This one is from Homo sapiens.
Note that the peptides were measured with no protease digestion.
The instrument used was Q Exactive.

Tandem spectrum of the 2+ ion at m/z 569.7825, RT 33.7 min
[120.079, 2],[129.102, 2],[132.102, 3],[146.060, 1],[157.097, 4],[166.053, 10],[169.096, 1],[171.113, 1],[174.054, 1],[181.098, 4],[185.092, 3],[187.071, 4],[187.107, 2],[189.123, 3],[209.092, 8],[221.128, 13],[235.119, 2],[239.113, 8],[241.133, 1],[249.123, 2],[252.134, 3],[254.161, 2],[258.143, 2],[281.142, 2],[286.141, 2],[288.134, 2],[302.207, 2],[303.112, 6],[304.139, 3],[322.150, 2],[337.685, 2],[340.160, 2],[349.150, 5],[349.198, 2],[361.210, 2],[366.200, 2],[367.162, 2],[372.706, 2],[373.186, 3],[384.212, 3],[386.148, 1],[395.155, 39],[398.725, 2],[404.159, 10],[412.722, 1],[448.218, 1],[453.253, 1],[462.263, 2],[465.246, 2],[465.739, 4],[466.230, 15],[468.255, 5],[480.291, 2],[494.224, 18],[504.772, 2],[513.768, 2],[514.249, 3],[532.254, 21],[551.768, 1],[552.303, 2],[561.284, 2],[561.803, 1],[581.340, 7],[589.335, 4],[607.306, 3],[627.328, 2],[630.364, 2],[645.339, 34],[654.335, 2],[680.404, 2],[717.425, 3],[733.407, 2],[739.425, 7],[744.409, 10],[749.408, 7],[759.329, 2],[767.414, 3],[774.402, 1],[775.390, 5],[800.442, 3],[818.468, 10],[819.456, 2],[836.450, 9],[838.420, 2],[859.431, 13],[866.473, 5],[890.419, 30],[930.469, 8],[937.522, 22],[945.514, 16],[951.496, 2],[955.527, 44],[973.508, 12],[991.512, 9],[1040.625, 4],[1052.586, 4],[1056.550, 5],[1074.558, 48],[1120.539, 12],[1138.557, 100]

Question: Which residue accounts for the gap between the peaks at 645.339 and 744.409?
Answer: Gap of 99.070 observed, consistent with residue mass 99.068 for valine (V).

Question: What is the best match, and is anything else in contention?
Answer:
- [Gln->pyro-Glu]-QPADVIKTHM[Oxidation] (99%)

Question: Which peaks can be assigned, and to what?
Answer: 1138.557 (precursor), 395.155 (b4), 645.339 (y5), 532.254 (y4), 494.224 (b5), 945.514 (a9), 466.230 (a5), 859.431 (y7), 973.508 (b9), 404.159 (y3), 166.053 (y1), 744.409 (y6), 836.450 (b8), 209.092 (b2), 239.113 (y2-CH4SO), 930.469 (y8), 581.340 (y5-CH4SO), 303.112 (y2), 866.473 (y8-CH4SO), 468.255 (y4-CH4SO), 181.098 (a2), 465.739 (y8^2+), 607.306 (b6), 514.249 (y4-H2O), 252.134 (a3), 372.706 (y6^2+), 480.291 (int. IKTH), 367.162 (a4), 340.160 (y3-CH4SO), 627.328 (y5-H2O), 680.404 (y6-CH4SO), 286.141 (int. ADV), 386.148 (y3-H2O)